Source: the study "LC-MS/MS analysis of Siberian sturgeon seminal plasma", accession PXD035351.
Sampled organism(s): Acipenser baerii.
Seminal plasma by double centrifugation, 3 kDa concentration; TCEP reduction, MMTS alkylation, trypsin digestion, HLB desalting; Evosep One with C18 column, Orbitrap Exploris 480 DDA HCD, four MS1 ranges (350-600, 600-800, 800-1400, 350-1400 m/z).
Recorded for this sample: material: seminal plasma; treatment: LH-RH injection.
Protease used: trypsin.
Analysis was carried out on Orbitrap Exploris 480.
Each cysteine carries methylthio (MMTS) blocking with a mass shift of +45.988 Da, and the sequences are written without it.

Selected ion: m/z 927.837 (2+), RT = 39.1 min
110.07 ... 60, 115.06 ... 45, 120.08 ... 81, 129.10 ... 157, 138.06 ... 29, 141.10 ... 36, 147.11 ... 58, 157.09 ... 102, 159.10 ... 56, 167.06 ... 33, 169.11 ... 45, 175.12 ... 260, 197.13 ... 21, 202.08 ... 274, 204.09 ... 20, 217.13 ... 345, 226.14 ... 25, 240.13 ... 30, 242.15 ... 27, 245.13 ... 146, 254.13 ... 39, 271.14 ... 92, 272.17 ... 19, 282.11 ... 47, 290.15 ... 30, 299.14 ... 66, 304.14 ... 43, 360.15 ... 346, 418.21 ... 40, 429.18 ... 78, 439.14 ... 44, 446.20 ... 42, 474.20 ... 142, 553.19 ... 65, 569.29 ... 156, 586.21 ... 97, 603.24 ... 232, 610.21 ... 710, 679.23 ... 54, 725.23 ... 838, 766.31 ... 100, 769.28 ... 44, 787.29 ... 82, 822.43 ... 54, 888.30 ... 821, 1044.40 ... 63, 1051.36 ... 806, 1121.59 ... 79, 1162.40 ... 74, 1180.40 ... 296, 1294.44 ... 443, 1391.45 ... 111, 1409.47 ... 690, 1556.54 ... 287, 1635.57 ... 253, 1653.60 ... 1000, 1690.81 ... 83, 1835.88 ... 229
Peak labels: 120.08 (Imm-F), 175.12 (y1), 202.08 (b2), 245.13 (internal PF), 282.11 (b3-NH3), 290.15 (y2), 299.14 (b3), 360.15 (internal PFD), 418.21 (a4), 439.14 (y3), 446.20 (b4), 474.20 (internal NPFD), 553.19 (y4), 603.24 (internal PFDNE), 610.21 (y5), 725.23 (y6), 766.31 (internal PFDNEY), 787.29 (b7-NH3), 888.30 (y7), 1051.36 (y8), 1162.40 (y9-H2O), 1180.40 (y9), 1294.44 (y10), 1391.45 (y11-H2O), 1409.47 (y11), 1556.54 (y12), 1653.60 (y13)
ID: SNPFDNEYYN[+0.9840]GNCDR
Probability correct: 0.99
Other contenders: nothing close
Modified residues: deamidation on N10 | Elemental formula: C76H103N21O30S2 | Theoretical neutral mass: 1853.6621 Da | Protein match: Complement component C9 (EOD39_8751, A0A444U2P1) | Stretches of unproven order: S1-N2